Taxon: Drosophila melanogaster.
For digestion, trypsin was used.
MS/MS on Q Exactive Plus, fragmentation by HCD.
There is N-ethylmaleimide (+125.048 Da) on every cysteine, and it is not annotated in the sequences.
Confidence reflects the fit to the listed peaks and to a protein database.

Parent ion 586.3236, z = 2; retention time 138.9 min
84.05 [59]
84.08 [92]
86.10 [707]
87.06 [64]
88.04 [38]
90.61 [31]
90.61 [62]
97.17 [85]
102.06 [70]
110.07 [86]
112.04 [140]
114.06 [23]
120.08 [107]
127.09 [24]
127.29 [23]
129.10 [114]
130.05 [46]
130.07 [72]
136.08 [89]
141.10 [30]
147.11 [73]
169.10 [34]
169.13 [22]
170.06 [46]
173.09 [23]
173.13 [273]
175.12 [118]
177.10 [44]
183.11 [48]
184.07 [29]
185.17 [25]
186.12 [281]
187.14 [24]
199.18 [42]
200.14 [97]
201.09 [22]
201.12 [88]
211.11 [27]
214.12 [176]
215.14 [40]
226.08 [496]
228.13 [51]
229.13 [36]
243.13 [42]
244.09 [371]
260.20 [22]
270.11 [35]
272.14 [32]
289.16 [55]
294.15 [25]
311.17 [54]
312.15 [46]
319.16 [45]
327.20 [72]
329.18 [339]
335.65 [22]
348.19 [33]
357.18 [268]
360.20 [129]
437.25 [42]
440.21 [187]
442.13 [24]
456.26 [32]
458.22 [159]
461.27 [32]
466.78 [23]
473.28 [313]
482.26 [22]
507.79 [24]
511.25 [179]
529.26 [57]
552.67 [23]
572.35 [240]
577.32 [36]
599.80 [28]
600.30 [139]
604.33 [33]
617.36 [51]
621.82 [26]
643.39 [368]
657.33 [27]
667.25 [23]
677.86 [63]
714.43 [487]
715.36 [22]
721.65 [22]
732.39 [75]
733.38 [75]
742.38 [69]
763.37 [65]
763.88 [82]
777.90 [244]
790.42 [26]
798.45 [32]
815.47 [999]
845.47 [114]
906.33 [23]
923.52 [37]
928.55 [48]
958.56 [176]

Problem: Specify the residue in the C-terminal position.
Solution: Arginine (R).

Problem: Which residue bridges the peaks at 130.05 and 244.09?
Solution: A residue mass of 114.04, that of asparagine (N), matches the observed gap of 114.04.

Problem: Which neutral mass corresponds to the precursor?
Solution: 1170.633 Da, obtained as 2 × (m/z − 1.00728).

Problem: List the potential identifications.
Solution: [+42.0106]-SNITAAVIANR
P(correct): 0.99

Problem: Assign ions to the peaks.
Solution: 815.47 y8, 86.10 immonium L/I, 226.08 b2-H2O, 714.43 y7, 244.09 b2, 643.39 y6, 329.18 a3, 473.28 y4, 357.18 b3, 572.35 y5, 440.21 b4-H2O, 511.25 b5-H2O, 458.22 b4, 600.30 b6, 360.20 y3, 175.12 y1, 200.14 internal NI-CO, 102.06 a1, 87.06 immonium N, 529.26 b5, 289.16 y2, 228.13 internal NI, 928.55 y9, 130.05 b1, 215.14 internal IT, 577.32 precursor-H2O++, 272.14 y2-NH3, 456.26 y4-NH3, 798.45 y8-NH3, 187.14 internal IT-CO, 173.09 internal TA

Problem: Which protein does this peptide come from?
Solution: Pre-mRNA-processing factor 6 (Prp6, Q9VVU6), residues 2 to 12.

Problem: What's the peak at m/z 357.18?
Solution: That peak, m/z 357.18, is b3: the first 3 residues (SNI), charge 1+.

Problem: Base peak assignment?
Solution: m/z 815.47: y8, the last 8 residues (TAAVIANR), charge 1+.

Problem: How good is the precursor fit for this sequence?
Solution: Calc. m/z 586.3251, error -2.6 ppm.